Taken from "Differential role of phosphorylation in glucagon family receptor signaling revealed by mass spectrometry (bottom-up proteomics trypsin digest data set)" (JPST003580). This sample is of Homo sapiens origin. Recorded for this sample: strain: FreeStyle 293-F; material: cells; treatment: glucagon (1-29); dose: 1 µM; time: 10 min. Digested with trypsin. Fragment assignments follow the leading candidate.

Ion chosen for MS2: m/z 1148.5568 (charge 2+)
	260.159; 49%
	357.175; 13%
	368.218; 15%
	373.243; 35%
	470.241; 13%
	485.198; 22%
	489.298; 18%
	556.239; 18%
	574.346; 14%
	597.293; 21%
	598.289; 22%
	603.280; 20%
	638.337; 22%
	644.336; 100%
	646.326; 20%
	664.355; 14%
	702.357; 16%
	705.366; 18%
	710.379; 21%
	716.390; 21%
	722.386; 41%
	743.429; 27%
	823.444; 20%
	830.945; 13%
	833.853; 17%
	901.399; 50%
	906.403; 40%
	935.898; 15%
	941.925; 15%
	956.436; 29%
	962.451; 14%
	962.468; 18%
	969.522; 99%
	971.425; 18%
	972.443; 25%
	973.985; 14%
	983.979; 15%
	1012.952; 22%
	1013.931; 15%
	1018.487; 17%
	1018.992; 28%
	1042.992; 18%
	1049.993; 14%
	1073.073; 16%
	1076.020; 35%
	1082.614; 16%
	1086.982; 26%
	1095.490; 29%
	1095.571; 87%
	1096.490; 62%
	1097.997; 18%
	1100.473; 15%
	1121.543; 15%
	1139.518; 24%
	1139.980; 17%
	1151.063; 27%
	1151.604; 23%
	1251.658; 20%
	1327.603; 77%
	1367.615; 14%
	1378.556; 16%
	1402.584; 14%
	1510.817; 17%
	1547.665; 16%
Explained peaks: 260.159: y2, 373.243: y3, 743.429: y6, 969.522: y8, 1082.614: y9, 357.175: b4, 971.425: b10, 1100.473: b11, 1327.603: b13
Likeliest peptide: GEAVDEGEIAENLPEQEILIQ 90%
Molecular formula: C98H158N24O39 | Calculated mass: 2295.1118 Da | Precursor error: -5.6 ppm | Intensity explained: 21% | Cleavages seen: 8 of 20 | Protein: Cytoplasmic dynein 1 heavy chain 1 (DYNC1H1, Q14204) | Residues: 2119-2139 | Neutral mass: 2295.099 Da | Peptide ends: one end was not made by the enzyme | Residues the ladder does not order: G1-V4, D5-A10, P14-E15, Q16-I18, I20-Q21